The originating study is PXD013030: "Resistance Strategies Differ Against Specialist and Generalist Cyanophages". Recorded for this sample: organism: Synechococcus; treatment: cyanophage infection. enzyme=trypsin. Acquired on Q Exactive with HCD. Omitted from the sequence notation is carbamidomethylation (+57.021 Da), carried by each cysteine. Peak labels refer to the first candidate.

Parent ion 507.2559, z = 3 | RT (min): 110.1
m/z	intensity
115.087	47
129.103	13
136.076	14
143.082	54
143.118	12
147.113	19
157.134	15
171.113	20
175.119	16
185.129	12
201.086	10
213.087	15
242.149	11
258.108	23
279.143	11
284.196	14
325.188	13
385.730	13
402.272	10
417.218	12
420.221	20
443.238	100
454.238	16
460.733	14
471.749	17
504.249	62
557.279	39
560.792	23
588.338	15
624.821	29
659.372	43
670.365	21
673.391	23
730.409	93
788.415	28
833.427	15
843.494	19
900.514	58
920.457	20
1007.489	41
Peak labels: 175.119 y1 +R, 420.221 y4 +TGS, 557.279 y5 +H, 279.143 y5²⁺, 670.365 y6 +I, 833.427 y7 +Y, 417.218 y7²⁺, 920.457 y8 +S, 460.733 y8²⁺, 1007.489 y9 +S, 504.249 y9²⁺, 560.792 y10²⁺ +I, 624.821 y12²⁺ +GA, 143.082 b2 +AA, 115.087 a2, 157.134 int(AI-CO), 185.129 int(AI), 201.086 int(AE), 242.149 int(GAI), 258.108 int(AEG), 136.076 imm. Y
Sequence: AAEGAISSYIHTGSR
Estimated confidence: 99%
Formula: C64H102N20O23
Calculated monoisotopic mass: 1518.7427 Da
Error: +2.1 ppm
Bond coverage: 10 of 14
Order not shown by the fragments: G4-A5, T12-S14